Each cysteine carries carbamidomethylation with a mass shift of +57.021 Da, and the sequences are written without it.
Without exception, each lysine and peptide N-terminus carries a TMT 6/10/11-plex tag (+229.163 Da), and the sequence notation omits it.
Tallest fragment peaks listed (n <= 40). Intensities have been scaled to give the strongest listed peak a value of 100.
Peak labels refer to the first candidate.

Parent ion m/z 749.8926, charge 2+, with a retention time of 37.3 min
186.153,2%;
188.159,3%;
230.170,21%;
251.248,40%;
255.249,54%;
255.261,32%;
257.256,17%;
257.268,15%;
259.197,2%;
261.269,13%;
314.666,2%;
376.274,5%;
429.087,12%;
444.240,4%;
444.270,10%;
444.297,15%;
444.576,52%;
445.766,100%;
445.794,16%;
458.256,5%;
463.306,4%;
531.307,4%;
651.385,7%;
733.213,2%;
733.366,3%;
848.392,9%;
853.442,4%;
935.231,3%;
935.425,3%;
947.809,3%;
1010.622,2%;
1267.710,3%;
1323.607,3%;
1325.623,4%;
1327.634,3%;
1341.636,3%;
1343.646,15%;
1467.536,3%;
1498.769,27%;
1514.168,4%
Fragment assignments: {"y1": 376.274, "y2": 463.306, "y4": 651.385, "y6": 853.442, "b3": 458.256, "b6": 733.366, "b7": 848.392, "b8": 935.425, "a1": 259.197, "precursor": 1498.769, "cleaved tag": 230.170}
Candidate: GGNTSSDSTSK [90%]
Modified residues: only the fixed ones
Calculated monoisotopic mass: 1497.7677 Da
Mass error: +2.0 ppm
Intensity explained: 17%
Backbone bonds with an ion: 7 of 10
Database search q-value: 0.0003
Taxon: Cyprinodon variegatus
Observed mass: 1497.771 Da

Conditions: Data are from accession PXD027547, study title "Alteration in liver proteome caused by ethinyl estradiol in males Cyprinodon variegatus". Sample: Cyprinodon variegatus. Sample conditions: run type: fraction series; material: liver; sex: male; TMT mix: 5 ethinyl estradiol 100 ng/L pools and 5 solvent control (DMSO) pools; time: 7 days exposure. Cleavage enzyme: trypsin. The instrument used was LTQ Orbitrap Elite.